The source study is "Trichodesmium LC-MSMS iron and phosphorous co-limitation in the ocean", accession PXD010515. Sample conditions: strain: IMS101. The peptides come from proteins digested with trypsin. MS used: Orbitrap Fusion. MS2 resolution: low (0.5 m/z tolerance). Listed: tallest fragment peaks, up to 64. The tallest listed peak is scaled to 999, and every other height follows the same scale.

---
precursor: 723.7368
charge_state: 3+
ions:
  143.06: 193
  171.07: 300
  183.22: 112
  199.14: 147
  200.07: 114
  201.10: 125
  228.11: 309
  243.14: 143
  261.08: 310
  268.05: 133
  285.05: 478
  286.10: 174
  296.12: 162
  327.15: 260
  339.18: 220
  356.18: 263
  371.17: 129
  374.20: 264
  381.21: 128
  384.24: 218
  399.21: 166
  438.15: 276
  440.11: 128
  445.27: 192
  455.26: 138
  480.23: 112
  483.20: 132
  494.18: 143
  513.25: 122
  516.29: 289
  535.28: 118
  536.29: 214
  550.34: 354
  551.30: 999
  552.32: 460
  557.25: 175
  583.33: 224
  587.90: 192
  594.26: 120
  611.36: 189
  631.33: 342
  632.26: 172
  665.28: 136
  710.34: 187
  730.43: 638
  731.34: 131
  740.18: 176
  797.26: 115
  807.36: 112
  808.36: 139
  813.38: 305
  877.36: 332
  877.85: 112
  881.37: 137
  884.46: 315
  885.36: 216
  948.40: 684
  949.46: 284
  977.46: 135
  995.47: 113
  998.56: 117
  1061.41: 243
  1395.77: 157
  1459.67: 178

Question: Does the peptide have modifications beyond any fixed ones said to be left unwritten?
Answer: Affirmative: oxidation on M14.

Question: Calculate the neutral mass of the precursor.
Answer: 2168.189 Da, i.e. (m/z − 1.00728) × 3.

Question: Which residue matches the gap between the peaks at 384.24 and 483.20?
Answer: The observed gap, 98.96, agrees with the residue mass of valine (V), 99.07.

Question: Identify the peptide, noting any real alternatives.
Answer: GLNVVQVPTSLLAM[+15.9949]VDAAIGGK
Confidence in the match: 0.99

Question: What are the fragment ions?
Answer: 143.06 -> a2, 171.07 -> b2, 243.14 -> y3-18, 261.08 -> y3, 268.05 -> b3-17, 285.05 -> b3, 356.18 -> y4-18 or a4, 374.20 -> y4, 384.24 -> b4, 445.27 -> y5, 483.20 -> b5, 516.29 -> y6, 583.33 -> a6, 587.90 -> y12^2, 594.26 -> b6-17, 611.36 -> b6, 631.33 -> y7, 632.26 -> y7 M+1, 710.34 -> b7, 730.43 -> y8 or y15^2, 807.36 -> b8, 877.36 -> y9, 884.46 -> y18-18^2, 948.40 -> y10, 949.46 -> y10 M+1, 977.46 -> b10-18, 995.47 -> b10, 1061.41 -> y11, 1459.67 -> y15

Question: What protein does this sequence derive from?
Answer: 3-dehydroquinate synthase (aroB, Q10V03), residues 122 to 143.